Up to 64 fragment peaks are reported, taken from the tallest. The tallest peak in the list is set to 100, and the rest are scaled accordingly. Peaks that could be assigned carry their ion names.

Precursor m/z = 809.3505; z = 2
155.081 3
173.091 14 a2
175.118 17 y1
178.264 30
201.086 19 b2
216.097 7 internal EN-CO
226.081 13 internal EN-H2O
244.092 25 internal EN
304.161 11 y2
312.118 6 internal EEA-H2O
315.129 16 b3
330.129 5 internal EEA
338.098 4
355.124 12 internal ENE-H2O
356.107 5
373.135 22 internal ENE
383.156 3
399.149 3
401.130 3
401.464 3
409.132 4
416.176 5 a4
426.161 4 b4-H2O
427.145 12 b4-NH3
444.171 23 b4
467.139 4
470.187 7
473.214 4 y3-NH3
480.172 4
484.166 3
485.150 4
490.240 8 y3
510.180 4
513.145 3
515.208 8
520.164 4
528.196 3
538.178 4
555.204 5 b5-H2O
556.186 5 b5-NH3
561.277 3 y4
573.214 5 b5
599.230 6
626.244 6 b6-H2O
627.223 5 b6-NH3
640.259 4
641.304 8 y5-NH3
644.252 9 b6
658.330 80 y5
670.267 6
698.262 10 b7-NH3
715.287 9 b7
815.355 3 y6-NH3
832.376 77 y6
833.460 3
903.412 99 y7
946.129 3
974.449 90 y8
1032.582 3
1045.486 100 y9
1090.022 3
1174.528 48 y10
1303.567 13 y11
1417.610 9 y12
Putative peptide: AENEEAAAC(pam)PAWER
Certainty: probable, 90%
Elemental formula: C67H100N20O25S
Monoisotopic mass: 1616.6889 Da
Error: -1.5 ppm
Share of listed intensity explained: 86%
Cleavages seen: 12 of 13
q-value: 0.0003
Neutral mass: 1616.686 Da
Residues whose order the peaks leave open: A1-E2

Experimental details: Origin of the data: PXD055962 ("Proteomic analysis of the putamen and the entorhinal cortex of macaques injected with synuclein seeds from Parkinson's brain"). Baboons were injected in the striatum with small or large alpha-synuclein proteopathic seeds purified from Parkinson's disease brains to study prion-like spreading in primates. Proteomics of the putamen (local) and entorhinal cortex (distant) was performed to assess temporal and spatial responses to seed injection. Conditions of this sample: organism: Papio (baboon). Proteolytic enzyme: trypsin. Spectra were recorded on Orbitrap Fusion Lumos using HCD fragmentation.